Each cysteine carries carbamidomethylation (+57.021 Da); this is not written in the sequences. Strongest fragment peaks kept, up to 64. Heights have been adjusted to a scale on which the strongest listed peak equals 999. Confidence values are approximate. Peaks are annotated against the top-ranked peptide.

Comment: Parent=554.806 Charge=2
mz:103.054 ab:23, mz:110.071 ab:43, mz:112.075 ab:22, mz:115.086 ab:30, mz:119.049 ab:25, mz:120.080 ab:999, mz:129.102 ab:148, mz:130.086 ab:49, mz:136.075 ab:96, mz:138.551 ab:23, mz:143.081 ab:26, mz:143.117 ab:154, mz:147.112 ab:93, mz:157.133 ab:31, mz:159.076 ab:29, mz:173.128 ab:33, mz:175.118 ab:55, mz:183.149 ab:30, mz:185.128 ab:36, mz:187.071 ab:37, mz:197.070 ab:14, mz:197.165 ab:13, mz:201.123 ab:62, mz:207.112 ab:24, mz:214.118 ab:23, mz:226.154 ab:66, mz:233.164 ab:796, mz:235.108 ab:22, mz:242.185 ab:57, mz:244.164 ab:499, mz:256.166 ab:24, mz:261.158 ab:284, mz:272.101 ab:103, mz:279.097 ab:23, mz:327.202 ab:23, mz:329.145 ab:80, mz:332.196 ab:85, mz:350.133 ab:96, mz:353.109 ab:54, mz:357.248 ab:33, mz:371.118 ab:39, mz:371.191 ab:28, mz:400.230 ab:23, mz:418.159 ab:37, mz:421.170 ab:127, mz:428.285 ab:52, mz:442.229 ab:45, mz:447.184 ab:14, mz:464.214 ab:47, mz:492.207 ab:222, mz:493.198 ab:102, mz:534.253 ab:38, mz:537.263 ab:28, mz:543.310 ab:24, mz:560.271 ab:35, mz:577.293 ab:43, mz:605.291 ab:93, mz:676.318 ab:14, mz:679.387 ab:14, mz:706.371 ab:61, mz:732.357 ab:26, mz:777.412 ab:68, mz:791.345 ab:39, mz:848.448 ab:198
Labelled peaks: [(147.112, "y1"), (244.164, "y2"), (357.248, "y3"), (428.285, "y4"), (543.310, "y5"), (706.371, "y6"), (777.412, "y7"), (848.448, "y8"), (261.158, "b2"), (332.196, "b3"), (129.102, "y1-H2O"), (130.086, "y1-NH3"), (226.154, "y2-H2O"), (233.164, "a2"), (115.086, "int. AA-CO"), (143.081, "int. AA"), (157.133, "int. LA-CO"), (159.076, "int. DA-CO"), (185.128, "int. LA"), (187.071, "int. DA"), (207.112, "int. AY-CO"), (235.108, "int. AY"), (256.166, "int. LAA"), (279.097, "int. YD"), (350.133, "int. AYD"), (421.170, "int. AAYD"), (120.080, "imm. F"), (136.075, "imm. Y")]
Peptide: FLAAYDAIPK
Estimated confidence: confident, 99%
Mods: none | Molecular formula: C54H81N11O14 | Matched intensity: 70% | Protein: WD40 repeat-containing protein (DDB_G0293070, Q54CB5) | Residues: 387-396 | Neutral mass: 1107.597 Da | Order not shown by the fragments: F1-L2

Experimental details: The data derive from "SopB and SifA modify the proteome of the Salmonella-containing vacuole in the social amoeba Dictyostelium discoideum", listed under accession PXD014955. Species listed for the study: Dictyostelium discoideum and Salmonella enterica subsp. enterica serovar Typhimurium str. 14028S. Sample details: fraction: gel slice 3. Protease: trypsin. Instrument used: Q Exactive. Fragmentation used: HCD.